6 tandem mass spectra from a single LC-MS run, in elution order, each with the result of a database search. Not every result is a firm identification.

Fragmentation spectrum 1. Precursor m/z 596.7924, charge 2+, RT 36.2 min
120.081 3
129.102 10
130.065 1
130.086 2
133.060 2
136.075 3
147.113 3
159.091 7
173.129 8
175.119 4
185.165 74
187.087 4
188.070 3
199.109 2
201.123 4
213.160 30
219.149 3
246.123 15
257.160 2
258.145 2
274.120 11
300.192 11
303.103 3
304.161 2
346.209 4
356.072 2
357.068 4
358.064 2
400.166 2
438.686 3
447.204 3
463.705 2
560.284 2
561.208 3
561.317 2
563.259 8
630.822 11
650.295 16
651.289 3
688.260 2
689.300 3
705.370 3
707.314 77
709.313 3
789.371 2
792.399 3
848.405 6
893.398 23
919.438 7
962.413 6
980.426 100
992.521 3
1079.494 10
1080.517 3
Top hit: IVSWGSGC[Carbamidomethyl]AQK, almost certain, 99%
Formula: C51H81N15O16S
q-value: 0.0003
Protein match: Serine protease 1 (PRSS1, P00760)
Location: 213-223
Observed mass: 1191.570 Da
Cleavage: one end was not made by the enzyme
Order not fixed by the main ion series: G7-C8, A9-Q10
Annotated peaks: 129.10: y1-H2O | 130.09: y1-NH3 | 147.11: y1 | 159.09: W immonium | 185.17: a2 | 213.16: b2 | 246.12: internal SW-CO | 257.16: y2-H2O | 258.15: y2-NH3 | 274.12: internal SW | 300.19: b3 | 346.21: y3 | 438.69: y8-NH3++ | 447.20: y8++ | 563.26: y5 | 650.30: y6 | 689.30: y7-H2O | 707.31: y7 | 893.40: y8 | 962.41: y9-H2O | 980.43: y9 | 1079.49: y10

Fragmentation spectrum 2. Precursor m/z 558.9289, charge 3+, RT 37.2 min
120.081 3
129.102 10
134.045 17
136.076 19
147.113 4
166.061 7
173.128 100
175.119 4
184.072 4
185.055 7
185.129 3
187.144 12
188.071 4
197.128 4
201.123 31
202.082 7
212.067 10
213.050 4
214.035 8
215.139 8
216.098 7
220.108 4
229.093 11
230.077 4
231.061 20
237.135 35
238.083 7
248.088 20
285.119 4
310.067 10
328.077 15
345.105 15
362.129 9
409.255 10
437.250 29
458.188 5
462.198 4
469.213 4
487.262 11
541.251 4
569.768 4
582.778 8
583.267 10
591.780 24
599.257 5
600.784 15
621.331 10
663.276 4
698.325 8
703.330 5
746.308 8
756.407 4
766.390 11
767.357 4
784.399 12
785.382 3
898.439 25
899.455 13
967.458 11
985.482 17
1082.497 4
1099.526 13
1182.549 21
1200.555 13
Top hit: SIVHPSYNSNTLNND, almost certain, 99%
Formula: C70H107N21O27
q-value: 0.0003
Protein match: Serine protease 1 (PRSS1, P00760)
Location: 93-107
Observed mass: 1673.765 Da
Cleavage: one end was not made by the enzyme
Order not fixed by the main ion series: S1-I2, V3-H4, P5-S6
Annotated peaks: 134.05: y1 | 136.08: Y immonium | 173.13: a2 | 184.07: internal NS-H2O | 187.14: internal TL-CO | 197.13: internal TL-H2O | 201.12: b2 | 202.08: internal NS | 215.14: internal TL | 216.10: internal NT | 229.09: internal NN | 230.08: y2-H2O | 231.06: y2-NH3 | 237.14: internal VH | 248.09: y2 | 345.11: y3-NH3 | 362.13: y3 | 409.26: a4 | 437.25: b4 | 458.19: y4-NH3 | 462.20: internal PSYN | 541.25: b10-H2O++ | 591.78: b11-H2O++ | 600.78: b11++ | 621.33: b6 | 663.28: internal PSYNSN | 756.41: a7 | 766.39: b7-H2O | 784.40: b7 | 898.44: b8 | 967.46: b9-H2O | 985.48: b9 | 1082.50: b10-NH3 | 1099.53: b10 | 1182.55: b11-H2O | 1200.56: b11

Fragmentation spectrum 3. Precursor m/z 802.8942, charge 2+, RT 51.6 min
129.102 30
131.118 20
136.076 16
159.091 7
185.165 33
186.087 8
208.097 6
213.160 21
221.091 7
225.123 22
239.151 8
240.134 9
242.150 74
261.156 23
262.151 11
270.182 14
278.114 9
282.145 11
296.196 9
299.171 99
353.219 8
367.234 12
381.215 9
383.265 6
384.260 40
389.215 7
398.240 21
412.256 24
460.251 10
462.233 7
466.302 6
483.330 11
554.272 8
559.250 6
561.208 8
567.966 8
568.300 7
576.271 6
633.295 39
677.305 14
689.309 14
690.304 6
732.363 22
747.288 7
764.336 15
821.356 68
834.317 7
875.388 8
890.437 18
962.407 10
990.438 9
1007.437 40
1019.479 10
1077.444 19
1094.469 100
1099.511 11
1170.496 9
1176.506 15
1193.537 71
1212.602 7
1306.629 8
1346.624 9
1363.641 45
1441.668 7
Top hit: LQGIVSWGSGC[Carbamidomethyl]AQKN, almost certain, 99%
Formula: C68H109N21O22S
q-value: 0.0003
Protein match: Serine protease 1 (PRSS1, P00760)
Location: 210-224
Observed mass: 1603.774 Da
Cleavage: one end was not made by the enzyme
Order not fixed by the main ion series: L1-Q2, G10-C11, K14-N15
Annotated peaks: 159.09: W immonium | 185.17: internal IV-CO | 186.09: internal QG | 213.16: internal IV | 225.12: b2-NH3 | 242.15: b2 | 261.16: y2 | 270.18: internal GIV | 282.15: b3-NH3 | 299.17: b3 | 384.26: a4 | 389.22: y3 | 398.24: internal QGIV | 412.26: b4 | 460.25: y4 | 677.31: y6 | 764.34: y7 | 821.36: y8 | 1007.44: y9 | 1077.44: y10-NH3 | 1094.47: y10 | 1176.51: y11-NH3 | 1193.54: y11 | 1306.63: y12 | 1346.62: y13-NH3 | 1363.64: y13

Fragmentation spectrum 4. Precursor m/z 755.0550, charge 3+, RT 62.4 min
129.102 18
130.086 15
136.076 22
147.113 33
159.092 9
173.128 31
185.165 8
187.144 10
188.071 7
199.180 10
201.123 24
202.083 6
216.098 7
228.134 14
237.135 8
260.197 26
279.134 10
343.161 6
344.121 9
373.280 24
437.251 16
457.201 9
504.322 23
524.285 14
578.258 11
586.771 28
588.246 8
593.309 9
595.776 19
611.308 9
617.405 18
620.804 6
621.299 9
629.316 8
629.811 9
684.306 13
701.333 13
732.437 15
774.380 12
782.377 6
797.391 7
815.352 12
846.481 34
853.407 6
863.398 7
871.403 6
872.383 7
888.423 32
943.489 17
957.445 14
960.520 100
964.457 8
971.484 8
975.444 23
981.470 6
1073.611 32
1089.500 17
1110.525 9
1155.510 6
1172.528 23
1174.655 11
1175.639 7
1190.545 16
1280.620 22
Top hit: SIVHSSYNSNTLNNDIMLIK, more likely than not, 75%
Observed mass: 2262.143 Da
Annotated peaks: 129.10: y1-H2O | 130.09: y1-NH3 | 136.08: Y immonium | 147.11: y1 | 173.13: a2 | 187.14: y3++ | 201.12: b2 | 202.08: internal NS | 216.10: internal NT | 228.13: internal LN | 237.14: internal VH | 260.20: y2 | 343.16: internal NDI | 344.12: internal NND | 373.28: y3 | 437.25: b4 | 457.20: internal LNND | 504.32: y4 | 524.29: b5 | 586.77: b11-H2O++ | 593.31: b6-H2O | 595.78: b11++ | 611.31: b6 | 617.41: y5 | 732.44: y6 | 774.38: b7 | 815.35: b15-NH3++ | 846.48: y7 | 871.40: b8-NH3 | 888.42: b8 | 943.49: y8-NH3 | 957.45: b9-H2O | 960.52: y8 | 975.44: b9 | 1073.61: y9 | 1089.50: b10 | 1172.53: b11-H2O | 1174.66: y10 | 1190.55: b11

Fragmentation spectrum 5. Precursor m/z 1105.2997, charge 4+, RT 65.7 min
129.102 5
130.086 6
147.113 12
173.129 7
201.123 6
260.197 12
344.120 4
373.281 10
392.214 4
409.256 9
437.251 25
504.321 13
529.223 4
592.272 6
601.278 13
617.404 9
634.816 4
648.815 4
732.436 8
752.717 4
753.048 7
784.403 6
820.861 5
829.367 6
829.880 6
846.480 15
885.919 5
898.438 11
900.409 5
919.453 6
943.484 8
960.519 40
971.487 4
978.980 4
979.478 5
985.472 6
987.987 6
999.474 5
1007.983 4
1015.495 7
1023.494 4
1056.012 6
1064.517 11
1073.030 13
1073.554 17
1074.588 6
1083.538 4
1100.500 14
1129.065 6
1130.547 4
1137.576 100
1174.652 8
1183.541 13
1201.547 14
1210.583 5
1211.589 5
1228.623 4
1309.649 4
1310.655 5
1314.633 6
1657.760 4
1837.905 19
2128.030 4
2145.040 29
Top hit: LGEDNINVVEGNEQFISASKSIVHPSYNSN[Deamidated]TLNNDIMLIK, about even, 45%; else LGEDNINVVEGNEQFISASKSIVHPSYN[Deamidated]SNTLNNDIMLIK, less likely, 35%
Protein match: Serine protease 1 (PRSS1, P00760)
Location: 73-112
Observed mass: 4417.170 Da
Annotated peaks (first sequence): 129.10: y1-H2O | 130.09: y1-NH3 | 147.11: y1 | 173.13: internal IS-CO | 201.12: internal IS | 260.20: y2 | 344.12: internal NND | 373.28: y3 | 437.25: internal SIVH | 504.32: y4 | 529.22: b5 | 617.40: y5 | 732.44: y6 | 846.48: y7 | 919.45: y16++ | 943.48: y8-NH3 | 960.52: y8 | 978.98: y17-H2O++ | 979.48: y17-NH3++ | 987.99: y17++ | 1064.52: b20-NH3++ | 1073.03: b20++ | 1083.54: b10 | 1129.07: y20-NH3++ | 1137.58: y20++ | 1174.65: y10 | 1837.91: y16 | 2128.03: b20-NH3 | 2145.04: b20

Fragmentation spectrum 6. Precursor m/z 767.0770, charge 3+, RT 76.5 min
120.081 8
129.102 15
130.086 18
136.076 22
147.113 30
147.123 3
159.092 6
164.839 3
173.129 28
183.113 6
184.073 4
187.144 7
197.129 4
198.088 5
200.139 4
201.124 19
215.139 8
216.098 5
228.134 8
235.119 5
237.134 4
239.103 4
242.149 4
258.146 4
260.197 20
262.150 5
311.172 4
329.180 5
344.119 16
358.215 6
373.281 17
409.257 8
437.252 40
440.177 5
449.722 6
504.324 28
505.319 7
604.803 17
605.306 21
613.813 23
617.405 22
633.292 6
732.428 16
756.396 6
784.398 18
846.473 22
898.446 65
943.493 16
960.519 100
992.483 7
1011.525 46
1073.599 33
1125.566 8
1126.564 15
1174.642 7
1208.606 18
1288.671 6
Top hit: SIVHPSYNLNTLNNDIMLIK, more likely than not, 75%
Observed mass: 2298.209 Da
Annotated peaks: 129.10: y1-H2O | 130.09: y1-NH3 | 136.08: Y immonium | 147.11: y1 | 173.13: a2 | 183.11: b2-H2O | 187.14: y3++ | 197.13: internal TL-H2O | 198.09: internal NT-H2O | 200.14: internal NL-CO | 201.12: b2 | 215.14: internal TL | 216.10: internal NT | 228.13: internal NL | 235.12: internal HP | 237.13: internal VH | 260.20: y2 | 311.17: b6++ | 329.18: internal LNT | 344.12: internal NND | 358.22: internal IML | 373.28: y3 | 409.26: a4 | 437.25: b4 | 449.72: b8++ | 504.32: y4 | 604.80: b11-H2O++ | 605.31: b11-NH3++ | 613.81: b11++ | 617.41: y5 | 732.43: y6 | 784.40: b7 | 846.47: y7 | 898.45: b8 | 943.49: y8-NH3 | 960.52: y8 | 1011.53: b9 | 1073.60: y9 | 1125.57: b10 | 1174.64: y10 | 1208.61: b11-H2O | 1288.67: y11

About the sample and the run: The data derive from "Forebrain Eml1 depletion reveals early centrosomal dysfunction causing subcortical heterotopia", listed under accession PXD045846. Sampled organism(s): Mus musculus. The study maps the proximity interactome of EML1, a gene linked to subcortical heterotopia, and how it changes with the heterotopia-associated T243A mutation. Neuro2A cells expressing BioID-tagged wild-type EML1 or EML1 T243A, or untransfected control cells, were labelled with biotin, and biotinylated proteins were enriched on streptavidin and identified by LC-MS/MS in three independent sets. Experimental condition: strain: Neuro2A; material: cells; genotype: BioID-EML1 wild type; treatment: biotin; dose: 0.05 mM; extract: streptavidin pull-down of biotinylated proteins. Protease: trypsin. For these measurements the instrument was Q Exactive and fragmentation was done by HCD.